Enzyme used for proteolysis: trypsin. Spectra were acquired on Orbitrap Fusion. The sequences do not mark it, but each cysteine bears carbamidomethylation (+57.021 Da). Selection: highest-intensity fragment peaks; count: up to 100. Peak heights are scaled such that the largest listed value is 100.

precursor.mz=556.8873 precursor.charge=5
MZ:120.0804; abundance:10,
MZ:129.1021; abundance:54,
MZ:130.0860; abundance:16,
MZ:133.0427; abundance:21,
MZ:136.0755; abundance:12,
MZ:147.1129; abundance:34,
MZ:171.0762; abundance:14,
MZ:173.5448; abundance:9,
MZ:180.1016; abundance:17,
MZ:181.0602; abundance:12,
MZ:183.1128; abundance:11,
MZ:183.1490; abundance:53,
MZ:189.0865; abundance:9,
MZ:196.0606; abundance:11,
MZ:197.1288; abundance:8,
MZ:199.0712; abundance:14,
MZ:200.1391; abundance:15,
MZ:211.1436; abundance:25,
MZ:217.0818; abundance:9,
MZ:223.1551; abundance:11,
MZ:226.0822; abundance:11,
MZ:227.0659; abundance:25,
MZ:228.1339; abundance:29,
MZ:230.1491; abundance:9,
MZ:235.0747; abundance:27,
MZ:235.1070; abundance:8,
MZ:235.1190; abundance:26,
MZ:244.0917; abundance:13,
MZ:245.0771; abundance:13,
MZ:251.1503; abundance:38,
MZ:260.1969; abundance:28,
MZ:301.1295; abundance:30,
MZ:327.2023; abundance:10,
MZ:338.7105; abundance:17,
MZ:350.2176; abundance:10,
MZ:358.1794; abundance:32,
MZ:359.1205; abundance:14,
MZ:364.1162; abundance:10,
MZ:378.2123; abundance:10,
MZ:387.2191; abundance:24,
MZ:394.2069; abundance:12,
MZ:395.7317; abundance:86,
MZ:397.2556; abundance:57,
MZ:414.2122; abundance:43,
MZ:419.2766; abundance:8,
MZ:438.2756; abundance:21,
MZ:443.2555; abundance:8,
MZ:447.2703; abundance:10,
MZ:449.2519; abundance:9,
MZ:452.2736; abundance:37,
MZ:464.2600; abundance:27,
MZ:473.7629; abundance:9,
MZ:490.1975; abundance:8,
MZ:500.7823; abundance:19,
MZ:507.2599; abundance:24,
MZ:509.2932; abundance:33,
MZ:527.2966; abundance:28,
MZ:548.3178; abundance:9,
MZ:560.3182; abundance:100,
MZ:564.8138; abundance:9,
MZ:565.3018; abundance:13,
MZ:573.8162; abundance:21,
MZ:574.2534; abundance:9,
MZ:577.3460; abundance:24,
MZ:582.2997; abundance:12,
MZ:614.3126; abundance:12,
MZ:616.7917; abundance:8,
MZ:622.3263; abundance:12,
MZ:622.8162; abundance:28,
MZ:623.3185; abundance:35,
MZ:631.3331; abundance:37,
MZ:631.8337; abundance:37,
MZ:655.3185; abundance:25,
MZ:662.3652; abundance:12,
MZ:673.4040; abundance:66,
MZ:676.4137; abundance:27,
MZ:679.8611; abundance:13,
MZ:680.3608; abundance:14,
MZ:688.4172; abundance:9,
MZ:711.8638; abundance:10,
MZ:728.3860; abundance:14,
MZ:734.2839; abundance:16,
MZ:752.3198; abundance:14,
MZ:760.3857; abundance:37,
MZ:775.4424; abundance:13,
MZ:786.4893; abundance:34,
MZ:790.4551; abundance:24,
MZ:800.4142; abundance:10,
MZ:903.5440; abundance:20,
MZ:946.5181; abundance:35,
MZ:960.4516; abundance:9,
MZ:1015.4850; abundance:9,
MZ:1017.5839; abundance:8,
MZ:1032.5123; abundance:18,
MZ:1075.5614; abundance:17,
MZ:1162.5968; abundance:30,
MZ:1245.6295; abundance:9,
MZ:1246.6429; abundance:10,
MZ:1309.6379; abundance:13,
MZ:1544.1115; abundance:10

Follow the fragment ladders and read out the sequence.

Precursor m/z = 556.8873, charge = 5+, neutral mass = 2779.400 Da.

For the y series, read from the C-terminus and start from water plus a proton (19.018):
y1 147.1129: +128.0951 = K
y2 260.1969: +113.0840 = L/I
y3 397.2556: +137.0587 = H
y4 560.3182: +163.0626 = Y
y5 673.4040: +113.0858 = L/I
y6 786.4893: +113.0853 = L/I
y7 946.5181: +160.0288 = C(+57.02)
y8 1075.5614: +129.0433 = E
y9 1162.5968: +87.0354 = S
y10 1309.6379: +147.0411 = M(+15.99)
MH+ minus the last y ion: 1470.77 = an unread stretch

b ions: N-terminus first, starting mass one proton (1.007):
b2 230.1491: +229.1418 = tentatively K + T, order unknown
b3 327.2023: +97.0532 = P
b4 464.2600: +137.0577 = H
b5 577.3460: +113.0860 = L/I
b6 676.4137: +99.0677 = V
b7 790.4551: +114.0414 = N
b8 903.5440: +113.0889 = L/I
b9 1017.5839: +114.0399 = N

From b 1017.5839, y 1309.6379 and the neutral mass: 454.19 = an unread stretch

Combined: [229.1418]PHLVNLN[454.19]M[Oxidation]SECLLYHLK. These steps give only the mass of each gap. L stands for leucine or isoleucine, which have the same mass.

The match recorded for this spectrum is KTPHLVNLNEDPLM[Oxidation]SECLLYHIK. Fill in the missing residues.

229.1418 = KT (calculated 229.143)
454.19 = EDPL (calculated 454.206)
The whole peptide comes to 2779.404 Da, against 2779.400 measured.

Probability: 99%
Matched peaks: y1 147.1129, y2 260.1969, y3 397.2556, y4 560.3182, y5 673.4040, y6 786.4893, y7 946.5181, y7^2+ 473.7629, y8 1075.5614, y9 1162.5968, y10 1309.6379, y10^2+ 655.3185, y11^2+ 711.8638, y12^2+ 760.3857, y12^3+ 507.2599, b2 230.1491, b3 327.2023, b4 464.2600, b5 577.3460, b6 676.4137, b6^2+ 338.7105, b7 790.4551, b7^2+ 395.7317, b8 903.5440, b8^2+ 452.2736, b9 1017.5839, b9^2+ 509.2932, b10^2+ 573.8162, b11^2+ 631.3331, b12^2+ 679.8611, y1-18 129.1021, y1-17 130.0860, y10-64 1245.6295, y10-64^2+ 623.3185, y12-64^2+ 728.3860, b7-17^2+ 387.2191, b9-17^2+ 500.7823, b10-18^2+ 564.8138, b10-17^2+ 565.3018, b11-18^2+ 622.3263, b11-17^2+ 622.8162, PL-28 internal 183.1490, SE-28 internal 189.0865, SE-18 internal 199.0712, NL-28 internal 200.1391, PL internal 211.1436, SE internal 217.0818, HL-28 internal 223.1551, NE-18 internal 226.0822, ED-18 internal 227.0659, NL internal 228.1339, M[Oxidation]S internal 235.0747, PH internal 235.1190, NE internal 244.0917, ED internal 245.0771, HL internal 251.1503, YH internal 301.1295, HLV internal 350.2176, PLM[Oxidation] internal 358.1794, NED internal 359.1205, M[Oxidation]SE internal 364.1162, LYH internal 414.2122, PHLV internal 447.2703, TPHL internal 449.2519, SECL internal 490.1975, LLYH internal 527.2966, PLM[Oxidation]SE internal 574.2534, PLM[Oxidation]SEC internal 734.2839, immonium C(cam) 133.0427, immonium Y 136.0755, b11^2+ M+1 631.8337, b12^2+ M+1 680.3608, y10-64 M+1 1246.6429